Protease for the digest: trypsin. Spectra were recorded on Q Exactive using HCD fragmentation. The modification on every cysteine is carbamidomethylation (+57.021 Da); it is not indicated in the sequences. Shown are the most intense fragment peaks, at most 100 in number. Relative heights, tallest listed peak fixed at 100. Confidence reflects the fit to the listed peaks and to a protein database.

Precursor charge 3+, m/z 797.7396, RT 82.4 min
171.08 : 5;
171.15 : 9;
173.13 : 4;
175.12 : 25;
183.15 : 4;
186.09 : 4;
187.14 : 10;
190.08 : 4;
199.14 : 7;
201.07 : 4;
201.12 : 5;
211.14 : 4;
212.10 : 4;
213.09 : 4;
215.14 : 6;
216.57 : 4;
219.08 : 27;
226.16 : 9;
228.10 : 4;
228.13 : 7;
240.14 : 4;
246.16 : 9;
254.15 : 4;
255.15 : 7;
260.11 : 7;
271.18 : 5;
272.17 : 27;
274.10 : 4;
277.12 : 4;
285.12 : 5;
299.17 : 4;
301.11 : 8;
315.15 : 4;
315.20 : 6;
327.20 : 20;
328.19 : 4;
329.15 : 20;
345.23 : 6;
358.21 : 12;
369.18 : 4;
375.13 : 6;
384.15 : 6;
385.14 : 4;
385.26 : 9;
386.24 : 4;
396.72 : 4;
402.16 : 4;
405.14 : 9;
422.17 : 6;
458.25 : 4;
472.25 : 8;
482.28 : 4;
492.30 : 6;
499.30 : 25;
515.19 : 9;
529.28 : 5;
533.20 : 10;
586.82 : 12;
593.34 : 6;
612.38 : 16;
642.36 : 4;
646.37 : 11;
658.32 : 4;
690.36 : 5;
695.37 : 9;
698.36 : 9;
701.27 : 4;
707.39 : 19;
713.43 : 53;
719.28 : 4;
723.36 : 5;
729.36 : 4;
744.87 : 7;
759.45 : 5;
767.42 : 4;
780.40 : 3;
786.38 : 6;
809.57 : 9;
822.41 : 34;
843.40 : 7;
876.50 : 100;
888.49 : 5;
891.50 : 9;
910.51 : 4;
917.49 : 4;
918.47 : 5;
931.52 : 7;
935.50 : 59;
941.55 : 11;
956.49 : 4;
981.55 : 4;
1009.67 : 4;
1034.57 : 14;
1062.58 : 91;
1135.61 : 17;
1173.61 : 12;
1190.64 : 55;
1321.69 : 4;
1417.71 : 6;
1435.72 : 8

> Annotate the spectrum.
175.12 y1, 246.16 y2, 345.23 y3, 492.30 y4, 593.34 y5, 707.39 y6, 822.41 y7, 935.50 y8, 1034.57 y9, 1135.61 y10, 1435.72 y13, 199.14 b2, 327.20 b3, 458.25 b4, 529.28 b5, 658.32 b6, 786.38 b8, 843.40 b9, 956.49 b10, 690.36 y6-NH3, 917.49 y8-H2O, 918.47 y8-NH3, 1417.71 y13-H2O, 171.15 a2, 186.09 int GAG, 299.17 int GAGI, 301.11 int DGQ, 328.19 int VLD, 329.15 int AEGA, 402.16 int DGQT

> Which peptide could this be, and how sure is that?
VVQMAEGAGIDGQTVLDNTFVAR (confidence 99%)